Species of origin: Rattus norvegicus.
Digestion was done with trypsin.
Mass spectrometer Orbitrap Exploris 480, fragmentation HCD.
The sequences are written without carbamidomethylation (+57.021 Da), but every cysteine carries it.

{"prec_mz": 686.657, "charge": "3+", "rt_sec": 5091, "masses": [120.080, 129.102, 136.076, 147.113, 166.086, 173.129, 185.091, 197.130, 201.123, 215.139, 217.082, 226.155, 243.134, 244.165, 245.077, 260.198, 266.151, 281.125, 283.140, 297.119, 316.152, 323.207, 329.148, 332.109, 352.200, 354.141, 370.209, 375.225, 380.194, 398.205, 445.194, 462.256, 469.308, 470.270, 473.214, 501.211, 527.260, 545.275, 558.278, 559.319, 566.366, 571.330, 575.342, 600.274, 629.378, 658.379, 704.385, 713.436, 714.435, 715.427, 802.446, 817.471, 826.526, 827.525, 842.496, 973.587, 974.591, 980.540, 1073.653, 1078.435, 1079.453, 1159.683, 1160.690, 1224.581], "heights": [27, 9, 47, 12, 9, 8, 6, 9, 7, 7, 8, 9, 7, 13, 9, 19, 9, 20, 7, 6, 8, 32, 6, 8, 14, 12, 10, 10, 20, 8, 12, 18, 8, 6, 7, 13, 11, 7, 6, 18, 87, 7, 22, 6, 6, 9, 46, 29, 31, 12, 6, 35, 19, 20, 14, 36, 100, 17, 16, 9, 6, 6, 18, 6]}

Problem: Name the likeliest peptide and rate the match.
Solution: EGQGFVSEDEYLEISDIK
Confidence: 0.99

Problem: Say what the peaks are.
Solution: 136.076 -> imm Y; 704.385 -> y_6; 817.471 -> y_7; 120.080 -> imm F; 575.342 -> y_5; 260.198 -> y_2; 462.256 -> y_4; 980.540 -> y_8; 501.211 -> b_5-H2O; 354.141 -> b_4-H2O; 147.113 -> y_1; 445.194 -> internal-EISD; 375.225 -> y_3; 1078.435 -> b_10; 129.102 -> y_1-H2O; 316.152 -> internal-VSE; 332.109 -> internal-SED; 297.119 -> b_3-H2O; 600.274 -> b_6-H2O

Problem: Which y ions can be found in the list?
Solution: y1, y2, y3, y4, y5, y6, y7 and y8.

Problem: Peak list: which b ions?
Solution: b10.

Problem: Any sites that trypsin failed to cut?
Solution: No, none.